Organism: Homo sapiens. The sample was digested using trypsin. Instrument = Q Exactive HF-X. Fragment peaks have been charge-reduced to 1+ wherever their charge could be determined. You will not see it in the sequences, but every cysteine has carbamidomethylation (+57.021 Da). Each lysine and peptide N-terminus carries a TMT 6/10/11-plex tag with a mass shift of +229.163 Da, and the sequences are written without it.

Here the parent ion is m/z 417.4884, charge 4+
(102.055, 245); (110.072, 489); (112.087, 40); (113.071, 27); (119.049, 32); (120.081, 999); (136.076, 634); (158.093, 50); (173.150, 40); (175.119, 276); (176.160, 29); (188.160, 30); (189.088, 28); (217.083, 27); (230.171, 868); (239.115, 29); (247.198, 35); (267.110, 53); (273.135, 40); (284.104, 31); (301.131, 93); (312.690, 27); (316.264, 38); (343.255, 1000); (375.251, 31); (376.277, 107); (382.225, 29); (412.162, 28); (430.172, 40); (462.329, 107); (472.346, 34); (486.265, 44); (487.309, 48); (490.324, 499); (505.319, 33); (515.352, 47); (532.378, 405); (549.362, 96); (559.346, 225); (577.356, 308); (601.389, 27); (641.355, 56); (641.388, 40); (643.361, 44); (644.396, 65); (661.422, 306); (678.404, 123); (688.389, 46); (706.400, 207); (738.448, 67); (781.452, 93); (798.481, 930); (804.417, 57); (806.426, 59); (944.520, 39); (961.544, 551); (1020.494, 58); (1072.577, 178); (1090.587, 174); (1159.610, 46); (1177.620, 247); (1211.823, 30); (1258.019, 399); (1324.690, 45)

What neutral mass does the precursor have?
That works out to 1665.924 Da: (m/z − 1.00728) × 4.

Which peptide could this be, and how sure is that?
LFSEYHEKR
Confidence: high, 99%

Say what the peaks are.
y1 (175.119), y2 (532.378), y3 (661.422), y4 (798.481), y5 (961.544), y6 (1090.587), y7 (1177.620), y8 (1324.690), b1 (343.255), b2 (490.324), b3 (577.356), b4 (706.400), y1-NH3 (158.093), y2-NH3 (515.352), y3-NH3 (644.396), y4-NH3 (781.452), y5-NH3 (944.520), y6-H2O (1072.577), y7-H2O (1159.610), b3-H2O (559.346), b4-H2O (688.389), a2 (462.329), a3 (549.362), a4 (678.404), internal SE-CO (189.088), internal SE (217.083), internal HE-CO (239.115), internal HE (267.110), internal YH-CO (273.135), internal YH (301.131), internal EYH-H2O (412.162), internal EYH (430.172), internal EK (487.309), immonium E (102.055), immonium H (110.072), immonium R-NH3 (112.087), immonium F (120.081), immonium Y (136.076), cleaved tag (230.171)

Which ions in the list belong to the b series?
b1, b2, b3 and b4.

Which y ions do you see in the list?
y1, y2, y3, y4, y5, y6, y7 and y8.

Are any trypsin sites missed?
It contains 1, located after K8.

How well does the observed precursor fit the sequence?
The calculated m/z equals 417.4884; accordingly, the error equals 0.0 ppm.